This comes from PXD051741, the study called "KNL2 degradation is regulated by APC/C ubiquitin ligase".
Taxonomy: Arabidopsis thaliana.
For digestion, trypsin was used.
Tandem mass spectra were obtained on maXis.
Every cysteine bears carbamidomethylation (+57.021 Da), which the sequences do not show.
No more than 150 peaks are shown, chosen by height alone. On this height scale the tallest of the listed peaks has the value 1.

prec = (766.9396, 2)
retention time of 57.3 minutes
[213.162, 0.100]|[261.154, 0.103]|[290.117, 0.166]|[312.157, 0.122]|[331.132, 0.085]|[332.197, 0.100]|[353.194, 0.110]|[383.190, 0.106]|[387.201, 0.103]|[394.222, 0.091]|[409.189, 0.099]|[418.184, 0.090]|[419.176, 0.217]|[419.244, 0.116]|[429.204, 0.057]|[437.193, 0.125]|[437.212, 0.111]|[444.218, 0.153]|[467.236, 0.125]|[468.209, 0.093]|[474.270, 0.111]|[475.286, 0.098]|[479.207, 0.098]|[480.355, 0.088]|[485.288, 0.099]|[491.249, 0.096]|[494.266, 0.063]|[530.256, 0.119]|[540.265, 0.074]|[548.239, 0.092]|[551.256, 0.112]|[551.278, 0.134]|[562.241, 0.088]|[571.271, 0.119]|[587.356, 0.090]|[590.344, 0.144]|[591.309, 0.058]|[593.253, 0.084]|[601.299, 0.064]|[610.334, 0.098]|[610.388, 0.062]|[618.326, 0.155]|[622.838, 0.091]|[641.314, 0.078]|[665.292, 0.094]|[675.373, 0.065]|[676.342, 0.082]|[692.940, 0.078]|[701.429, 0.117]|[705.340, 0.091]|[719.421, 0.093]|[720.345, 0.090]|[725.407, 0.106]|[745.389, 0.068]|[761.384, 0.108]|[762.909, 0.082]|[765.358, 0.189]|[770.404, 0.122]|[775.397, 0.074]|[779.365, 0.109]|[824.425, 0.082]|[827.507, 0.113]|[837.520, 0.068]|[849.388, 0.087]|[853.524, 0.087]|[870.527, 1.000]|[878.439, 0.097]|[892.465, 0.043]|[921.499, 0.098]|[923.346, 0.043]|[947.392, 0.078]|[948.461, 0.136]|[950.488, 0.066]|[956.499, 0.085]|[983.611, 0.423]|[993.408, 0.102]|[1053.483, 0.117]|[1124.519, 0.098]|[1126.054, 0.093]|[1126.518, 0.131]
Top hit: SMAFLLPAIETVLK
Assignment confidence: fairly high
Formula: C72H121N15O19S; Monoisotopic mass: 1531.8684 Da; Mass error: -2.4 ppm; Neutral mass: 1531.865 Da; Order taken from the database: S1-A3, P7-K14
Fragment matches: 870.53 y8 | 983.61 y9 | 419.18 b4-18 | 290.12 b3 | 437.19 b4 | 332.20 internal AFL | 409.19 a4